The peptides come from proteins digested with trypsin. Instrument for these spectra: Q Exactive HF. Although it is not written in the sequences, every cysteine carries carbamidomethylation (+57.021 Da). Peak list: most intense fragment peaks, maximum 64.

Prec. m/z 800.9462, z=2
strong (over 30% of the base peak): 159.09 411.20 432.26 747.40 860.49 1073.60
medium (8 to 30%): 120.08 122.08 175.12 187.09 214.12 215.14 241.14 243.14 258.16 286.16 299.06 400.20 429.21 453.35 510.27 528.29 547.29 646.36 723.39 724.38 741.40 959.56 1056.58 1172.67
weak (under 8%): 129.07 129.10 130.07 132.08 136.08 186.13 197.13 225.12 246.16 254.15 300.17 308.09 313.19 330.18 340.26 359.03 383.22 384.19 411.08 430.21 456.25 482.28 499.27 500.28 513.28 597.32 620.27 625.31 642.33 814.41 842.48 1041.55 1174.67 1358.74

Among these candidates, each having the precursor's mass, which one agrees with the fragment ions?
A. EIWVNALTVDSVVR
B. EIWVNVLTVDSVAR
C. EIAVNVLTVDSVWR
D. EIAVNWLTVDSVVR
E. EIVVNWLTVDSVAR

Candidate B, EIWVNVLTVDSVAR.

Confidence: confident
Peak assignments: 159.09 is imm W, 175.12 is y1, 186.13 is internal-VN-CO, 214.12 is internal-VN, 215.14 is a2, 225.12 is b2-H2O, 243.14 is b2, 246.16 is y2, 258.16 is internal-WV-CO, 286.16 is internal-WV, 300.17 is internal-IW, 313.19 is internal-VNV, 400.20 is internal-WVN, 411.20 is b3-H2O, 429.21 is b3, 432.26 is y4, 499.27 is internal-WVNV, 510.27 is b4-H2O, 528.29 is b4, 547.29 is y5, 625.31 is b5-NH3, 642.33 is b5, 646.36 is y6, 723.39 is b6-H2O, 724.38 is b6-NH3, 741.40 is b6, 747.40 is y7, 842.48 is y8-H2O, 860.49 is y8, 959.56 is y9, 1056.58 is y10-NH3, 1073.60 is y10, 1172.67 is y11